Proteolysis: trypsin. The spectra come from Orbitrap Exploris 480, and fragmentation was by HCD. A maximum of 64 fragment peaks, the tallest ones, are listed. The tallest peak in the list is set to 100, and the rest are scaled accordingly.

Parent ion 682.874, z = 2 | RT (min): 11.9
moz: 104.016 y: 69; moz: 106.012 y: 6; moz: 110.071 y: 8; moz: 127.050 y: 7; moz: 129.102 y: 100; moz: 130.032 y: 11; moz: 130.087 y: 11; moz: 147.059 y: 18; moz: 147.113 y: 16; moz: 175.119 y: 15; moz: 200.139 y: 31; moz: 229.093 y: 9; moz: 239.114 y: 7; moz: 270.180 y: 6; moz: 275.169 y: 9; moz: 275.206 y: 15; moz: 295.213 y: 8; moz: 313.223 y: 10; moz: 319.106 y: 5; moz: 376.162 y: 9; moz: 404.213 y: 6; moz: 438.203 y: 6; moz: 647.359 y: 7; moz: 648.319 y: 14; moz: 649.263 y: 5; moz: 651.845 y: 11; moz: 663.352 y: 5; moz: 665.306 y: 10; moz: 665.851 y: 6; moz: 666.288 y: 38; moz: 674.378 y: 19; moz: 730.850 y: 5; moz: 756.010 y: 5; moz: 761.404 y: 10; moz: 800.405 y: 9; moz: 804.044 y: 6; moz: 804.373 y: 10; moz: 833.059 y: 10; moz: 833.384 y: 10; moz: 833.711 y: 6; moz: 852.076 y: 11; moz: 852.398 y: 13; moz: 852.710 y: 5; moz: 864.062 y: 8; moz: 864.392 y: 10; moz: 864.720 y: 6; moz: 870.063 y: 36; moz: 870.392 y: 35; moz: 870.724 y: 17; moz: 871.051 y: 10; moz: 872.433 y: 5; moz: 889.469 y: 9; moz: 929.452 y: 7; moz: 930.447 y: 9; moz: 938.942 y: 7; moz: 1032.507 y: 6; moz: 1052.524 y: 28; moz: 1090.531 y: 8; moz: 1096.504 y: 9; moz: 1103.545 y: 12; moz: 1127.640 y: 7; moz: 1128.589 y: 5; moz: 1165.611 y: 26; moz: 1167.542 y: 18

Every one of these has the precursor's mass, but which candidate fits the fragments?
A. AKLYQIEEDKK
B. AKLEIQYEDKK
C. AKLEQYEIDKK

Answer: A (AKLYQIEEDKK). b and y ions matched to peaks: 11 for A, 8 for B and 8 for C.

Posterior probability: 0.99
Marked peaks: y1-H2O 129.102, y1-NH3 130.087, y1 147.113, b2 200.139, y2 275.206, b3-H2O 295.213, b3 313.223, y10(2+) 647.359, y5 648.319, y6 761.404, y7-NH3 872.433, y7 889.469, y8 1052.524, b9 1090.531, y9 1165.611